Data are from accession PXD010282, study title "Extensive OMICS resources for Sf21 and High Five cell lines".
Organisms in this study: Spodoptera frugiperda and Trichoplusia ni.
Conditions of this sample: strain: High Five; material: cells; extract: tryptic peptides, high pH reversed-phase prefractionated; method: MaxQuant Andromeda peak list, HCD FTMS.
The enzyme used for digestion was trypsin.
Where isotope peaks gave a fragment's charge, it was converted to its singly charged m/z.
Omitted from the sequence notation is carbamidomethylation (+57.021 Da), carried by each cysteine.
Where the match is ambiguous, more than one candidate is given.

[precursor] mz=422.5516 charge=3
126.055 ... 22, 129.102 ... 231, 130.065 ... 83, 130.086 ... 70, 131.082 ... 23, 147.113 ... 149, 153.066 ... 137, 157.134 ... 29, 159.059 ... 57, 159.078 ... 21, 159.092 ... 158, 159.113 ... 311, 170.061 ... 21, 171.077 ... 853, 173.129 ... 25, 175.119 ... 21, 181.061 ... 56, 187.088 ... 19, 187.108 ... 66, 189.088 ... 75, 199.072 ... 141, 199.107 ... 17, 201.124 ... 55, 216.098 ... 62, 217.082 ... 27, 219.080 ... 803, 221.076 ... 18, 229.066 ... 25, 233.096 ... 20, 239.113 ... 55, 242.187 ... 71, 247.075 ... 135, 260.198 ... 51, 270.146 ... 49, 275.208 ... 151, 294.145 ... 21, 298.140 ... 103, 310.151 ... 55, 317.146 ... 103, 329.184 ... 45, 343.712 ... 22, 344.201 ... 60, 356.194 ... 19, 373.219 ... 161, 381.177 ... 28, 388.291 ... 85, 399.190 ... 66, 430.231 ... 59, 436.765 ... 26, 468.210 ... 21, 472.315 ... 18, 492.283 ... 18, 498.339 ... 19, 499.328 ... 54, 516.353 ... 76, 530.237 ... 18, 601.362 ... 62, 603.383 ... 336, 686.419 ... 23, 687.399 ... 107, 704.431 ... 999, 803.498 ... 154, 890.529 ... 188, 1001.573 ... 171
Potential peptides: {"DMESVTSQLKK": 0.99}
Modifications: none
Elemental formula: C52H92N14O20S
Monoisotopic mass: 1264.6333 Da
Precursor error: -0.3 ppm
Explained intensity: 77%
Source protein: Myosin heavy chain 95F isoform X1 (LOC113500466, A0A7E5W9C5)
Protein's organism: Trichoplusia ni
Precursor neutral mass: 1264.633 Da
Residues whose order the peaks leave open: D1-M2
Annotation: y6+ (704.431), int. TS-H2O (171.077), a2+ (219.080), y5+ (603.383), int. SV-CO (159.113), y1-H2O+ (129.102), y8+ (890.529), y7+ (803.498), y2+ (275.208), y1+ (147.113), int. ES-H2O (199.072), b2+ (247.075), y6-NH3+ (687.399), int. TSQ (317.146), y3+ (388.291), y4+ (516.353), int. TS (189.088), int. LK (242.187), y1-NH3+ (130.086), int. SV (187.108), int. SQ (216.098), int. TSQL (430.231), int. VT (201.124), y4-NH3+ (499.328), int. SQL (329.184), int. ES (217.082), y8-H2O++ (436.765), int. VT-CO (173.129), b2-H2O+ (229.066), y6-H2O+ (686.419), y6-H2O++ (343.712), y4-H2O+ (498.339)